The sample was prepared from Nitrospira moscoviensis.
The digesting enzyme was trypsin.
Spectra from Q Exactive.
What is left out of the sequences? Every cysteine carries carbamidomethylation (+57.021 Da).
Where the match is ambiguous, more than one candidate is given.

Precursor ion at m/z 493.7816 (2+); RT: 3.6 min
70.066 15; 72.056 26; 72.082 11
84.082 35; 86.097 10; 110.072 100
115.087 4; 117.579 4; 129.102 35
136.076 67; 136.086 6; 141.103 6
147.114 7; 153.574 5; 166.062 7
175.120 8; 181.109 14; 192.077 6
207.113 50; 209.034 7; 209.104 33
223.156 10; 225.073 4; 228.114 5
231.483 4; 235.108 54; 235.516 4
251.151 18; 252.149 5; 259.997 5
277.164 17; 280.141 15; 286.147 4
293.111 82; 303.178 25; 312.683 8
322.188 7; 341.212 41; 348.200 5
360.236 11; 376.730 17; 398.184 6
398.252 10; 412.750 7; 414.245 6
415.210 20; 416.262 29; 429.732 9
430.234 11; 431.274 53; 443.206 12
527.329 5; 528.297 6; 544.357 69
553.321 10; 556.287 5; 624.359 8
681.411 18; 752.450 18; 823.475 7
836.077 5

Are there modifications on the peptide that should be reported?
No.

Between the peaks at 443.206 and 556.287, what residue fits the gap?
Peak-to-peak difference 113.081; matches leucine or isoleucine (L/I), residue mass 113.084.

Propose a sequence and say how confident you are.
YAAHLAGRK
Probability: 99%

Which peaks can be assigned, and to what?
147.11: y1, 360.24: y3, 431.27: y4, 544.36: y5, 681.41: y6, 341.21: y6++, 752.45: y7, 376.73: y7++, 235.11: b2, 443.21: b4, 556.29: b5, 129.10: y1-H2O, 414.25: y4-NH3, 527.33: y5-NH3, 207.11: a2, 415.21: a4, 528.30: a5, 181.11: internal AH-CO, 209.10: internal AH, 223.16: internal HL-CO, 251.15: internal HL, 280.14: internal AAH, 322.19: internal AHL, 398.25: internal LAGR, 84.08: Imm-K-NH3, 86.10: Imm-L/I, 110.07: Imm-H, 136.08: Imm-Y